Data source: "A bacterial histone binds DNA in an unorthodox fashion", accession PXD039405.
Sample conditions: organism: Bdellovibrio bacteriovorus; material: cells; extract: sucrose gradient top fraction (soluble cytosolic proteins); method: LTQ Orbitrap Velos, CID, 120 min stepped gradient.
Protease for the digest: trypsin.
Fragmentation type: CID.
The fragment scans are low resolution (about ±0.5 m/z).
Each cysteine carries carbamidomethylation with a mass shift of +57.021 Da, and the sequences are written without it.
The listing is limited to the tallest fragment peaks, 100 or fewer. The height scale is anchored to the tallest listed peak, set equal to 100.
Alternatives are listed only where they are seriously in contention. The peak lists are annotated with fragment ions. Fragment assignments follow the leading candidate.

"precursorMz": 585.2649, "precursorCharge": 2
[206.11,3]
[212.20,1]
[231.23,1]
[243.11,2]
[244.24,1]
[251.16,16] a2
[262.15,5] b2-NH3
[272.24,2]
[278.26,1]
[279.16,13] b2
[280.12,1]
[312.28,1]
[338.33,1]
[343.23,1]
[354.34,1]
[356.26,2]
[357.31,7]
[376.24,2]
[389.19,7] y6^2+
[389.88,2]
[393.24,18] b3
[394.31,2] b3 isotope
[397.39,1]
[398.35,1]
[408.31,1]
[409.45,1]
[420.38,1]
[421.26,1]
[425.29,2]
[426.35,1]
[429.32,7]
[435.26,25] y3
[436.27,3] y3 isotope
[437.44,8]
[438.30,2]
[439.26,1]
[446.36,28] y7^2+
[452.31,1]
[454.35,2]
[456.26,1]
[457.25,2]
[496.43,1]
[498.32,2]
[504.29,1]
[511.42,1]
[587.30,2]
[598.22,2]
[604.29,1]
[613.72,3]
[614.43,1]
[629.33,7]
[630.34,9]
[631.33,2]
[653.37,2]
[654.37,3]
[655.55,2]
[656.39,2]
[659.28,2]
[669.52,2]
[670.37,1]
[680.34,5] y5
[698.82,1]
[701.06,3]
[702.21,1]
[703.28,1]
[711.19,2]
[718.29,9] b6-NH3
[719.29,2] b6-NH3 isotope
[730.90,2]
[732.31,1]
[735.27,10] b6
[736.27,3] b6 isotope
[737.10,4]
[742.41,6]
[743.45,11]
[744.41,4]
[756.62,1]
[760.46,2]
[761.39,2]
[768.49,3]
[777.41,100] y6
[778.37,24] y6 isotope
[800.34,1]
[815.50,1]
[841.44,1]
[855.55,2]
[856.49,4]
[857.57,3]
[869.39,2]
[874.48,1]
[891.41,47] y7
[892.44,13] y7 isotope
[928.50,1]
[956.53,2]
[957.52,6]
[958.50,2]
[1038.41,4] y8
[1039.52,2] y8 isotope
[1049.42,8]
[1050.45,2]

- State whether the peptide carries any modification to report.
  No modification to report.

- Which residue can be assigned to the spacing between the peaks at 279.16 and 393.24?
  The gap comes to 114.08. The residue that fits is asparagine (N), residue mass 114.04.

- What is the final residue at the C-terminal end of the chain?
  Residue: arginine (R).

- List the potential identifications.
  #1 MFNPNMPYR [0.99]

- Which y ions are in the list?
  y3, y5, y6, y7 and y8.

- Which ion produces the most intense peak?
  That peak, m/z 777.41, is y6: the last 6 residues (PNMPYR), charge 1+.

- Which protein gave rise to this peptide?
  Voltage-gated potassium channel (AZI86_04410, A0A150WQ33, Bdellovibrio bacteriovorus), residues 1 to 9; number of other genes with the same peptide: 1.